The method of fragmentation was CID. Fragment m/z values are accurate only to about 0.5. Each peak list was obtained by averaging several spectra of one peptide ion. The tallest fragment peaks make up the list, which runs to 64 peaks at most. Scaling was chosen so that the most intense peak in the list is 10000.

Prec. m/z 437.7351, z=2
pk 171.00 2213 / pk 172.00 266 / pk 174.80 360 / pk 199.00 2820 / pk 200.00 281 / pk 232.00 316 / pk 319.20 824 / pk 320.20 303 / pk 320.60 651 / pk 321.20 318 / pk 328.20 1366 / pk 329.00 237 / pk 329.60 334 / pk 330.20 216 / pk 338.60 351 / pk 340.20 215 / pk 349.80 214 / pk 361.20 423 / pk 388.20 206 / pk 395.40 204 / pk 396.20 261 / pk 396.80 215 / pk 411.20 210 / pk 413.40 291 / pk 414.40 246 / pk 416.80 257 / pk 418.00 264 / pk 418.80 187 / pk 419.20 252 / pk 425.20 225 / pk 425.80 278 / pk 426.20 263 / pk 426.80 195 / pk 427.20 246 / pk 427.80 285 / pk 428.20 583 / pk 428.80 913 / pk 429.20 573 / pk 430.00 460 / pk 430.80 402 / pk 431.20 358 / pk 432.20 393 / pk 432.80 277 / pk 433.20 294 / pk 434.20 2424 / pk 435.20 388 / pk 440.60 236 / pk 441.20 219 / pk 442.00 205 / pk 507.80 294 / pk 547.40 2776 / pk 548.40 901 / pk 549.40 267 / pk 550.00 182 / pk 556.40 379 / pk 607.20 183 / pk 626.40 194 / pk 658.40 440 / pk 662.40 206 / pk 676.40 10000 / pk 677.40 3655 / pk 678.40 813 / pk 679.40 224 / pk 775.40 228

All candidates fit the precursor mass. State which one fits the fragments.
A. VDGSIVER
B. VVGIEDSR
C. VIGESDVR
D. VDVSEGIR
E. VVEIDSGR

Best fit: E
Compare the matched b and y ions: 4 for A, 6 for B, 4 for C, 4 for D and 13 for E.

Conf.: 0.99
Marked peaks: 171.00 a2, 199.00 b2, 319.20 y3, 328.20 b3, 428.80 precursor-H2O^2, 434.20 y4, 435.20 y4 M+1, 441.20 b4, 547.40 y5, 548.40 y5 M+1, 556.40 b5, 658.40 y6-H2O, 676.40 y6, 677.40 y6 M+1, 775.40 y7